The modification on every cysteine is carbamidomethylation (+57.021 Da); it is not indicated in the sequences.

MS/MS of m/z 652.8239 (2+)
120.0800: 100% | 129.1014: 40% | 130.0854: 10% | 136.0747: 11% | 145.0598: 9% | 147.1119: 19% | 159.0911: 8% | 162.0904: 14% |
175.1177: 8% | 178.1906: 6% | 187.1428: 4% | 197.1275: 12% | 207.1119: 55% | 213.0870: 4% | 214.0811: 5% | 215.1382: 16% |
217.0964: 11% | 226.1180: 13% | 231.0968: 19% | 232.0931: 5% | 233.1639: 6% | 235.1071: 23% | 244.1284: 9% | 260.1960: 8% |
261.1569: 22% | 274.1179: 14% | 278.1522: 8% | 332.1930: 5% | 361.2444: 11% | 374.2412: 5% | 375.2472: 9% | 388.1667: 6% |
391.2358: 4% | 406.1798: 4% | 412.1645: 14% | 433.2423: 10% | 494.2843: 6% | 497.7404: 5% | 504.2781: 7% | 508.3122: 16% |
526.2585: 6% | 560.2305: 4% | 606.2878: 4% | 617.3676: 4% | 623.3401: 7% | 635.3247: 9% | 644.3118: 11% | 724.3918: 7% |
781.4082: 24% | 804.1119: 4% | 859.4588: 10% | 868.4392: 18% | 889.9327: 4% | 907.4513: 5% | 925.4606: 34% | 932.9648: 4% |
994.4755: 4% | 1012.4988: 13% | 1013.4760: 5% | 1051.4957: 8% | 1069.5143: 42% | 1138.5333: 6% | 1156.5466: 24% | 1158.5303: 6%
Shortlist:
#1 DSDKNQLATANK	90%
Modified residues: none
Chemical formula: C52H89N17O22
Monoisotopic mass: 1303.6368 Da
Explained intensity: 20%
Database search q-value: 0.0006
Measured neutral mass: 1303.633 Da
Specificity: one end was not made by the enzyme
Annotated peaks:
129.1014	y1-H2O+
130.0854	y1-NH3+
147.1119	y1+
244.1284	y2-NH3+
261.1569	y2+
332.1930	y3+
433.2423	y4+
494.2843	y9++
504.2781	y5+
560.2305	b5+
617.3676	y6+
644.3118	precursor-NH3++
859.4588	y8+
1158.5303	b11+

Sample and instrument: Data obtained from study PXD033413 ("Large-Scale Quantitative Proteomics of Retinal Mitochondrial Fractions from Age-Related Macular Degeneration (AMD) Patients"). Source organism: Homo sapiens. Proteins were digested with trypsin. Data were collected on Orbitrap Fusion Lumos.